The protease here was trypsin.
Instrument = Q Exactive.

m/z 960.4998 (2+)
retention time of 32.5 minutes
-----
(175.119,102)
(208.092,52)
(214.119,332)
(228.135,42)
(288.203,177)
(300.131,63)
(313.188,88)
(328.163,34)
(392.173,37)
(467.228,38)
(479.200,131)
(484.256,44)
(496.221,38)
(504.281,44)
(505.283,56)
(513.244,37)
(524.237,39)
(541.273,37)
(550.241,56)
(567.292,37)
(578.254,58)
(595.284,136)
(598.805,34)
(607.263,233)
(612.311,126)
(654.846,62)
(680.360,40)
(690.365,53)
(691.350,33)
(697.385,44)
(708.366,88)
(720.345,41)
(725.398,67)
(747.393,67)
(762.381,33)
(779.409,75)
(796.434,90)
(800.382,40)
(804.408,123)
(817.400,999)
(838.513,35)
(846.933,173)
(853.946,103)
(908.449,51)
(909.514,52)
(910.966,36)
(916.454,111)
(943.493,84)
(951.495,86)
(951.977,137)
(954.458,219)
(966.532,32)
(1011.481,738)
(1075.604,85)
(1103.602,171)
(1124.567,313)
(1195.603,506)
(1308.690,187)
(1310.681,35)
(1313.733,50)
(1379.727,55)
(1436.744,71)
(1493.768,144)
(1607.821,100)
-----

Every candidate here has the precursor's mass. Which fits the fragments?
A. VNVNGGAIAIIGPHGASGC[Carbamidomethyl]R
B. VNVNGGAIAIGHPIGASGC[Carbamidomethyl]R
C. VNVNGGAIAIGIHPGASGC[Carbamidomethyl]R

It is B, VNVNGGAIAIGHPIGASGC[Carbamidomethyl]R. Count of matched b and y ions: 28 for A, 33 for B and 30 for C.

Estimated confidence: confident
Fragment assignments: 817.400 -> y8, 1011.481 -> y10, 1195.603 -> y12, 214.119 -> b2, 1124.567 -> y11, 607.263 -> y6, 954.458 -> y9, 1308.690 -> y13, 1103.602 -> b12, 1493.768 -> y16, 951.977 -> precursor-NH3^2, 595.284 -> b7-NH3, 479.200 -> y4, 612.311 -> b7, 804.408 -> y17^2, 853.946 -> y18^2, 175.119 -> y1, 1607.821 -> y17, 796.434 -> b9, 313.188 -> b3, 708.366 -> b8-NH3, 951.495 -> precursor-H2O^2, 1075.604 -> a12, 779.409 -> b9-NH3, 1436.744 -> y15, 747.393 -> y16^2, 725.398 -> b8, 300.131 -> int. NGGA, 654.846 -> y13^2, 550.241 -> y5, 1379.727 -> y14, 690.365 -> y14^2, 909.514 -> b10, 1313.733 -> b14, 484.256 -> b5, 720.345 -> y7, 467.228 -> b5-NH3, 392.173 -> y3, 541.273 -> b6, 910.966 -> y19^2, 328.163 -> int. NVN, 966.532 -> b11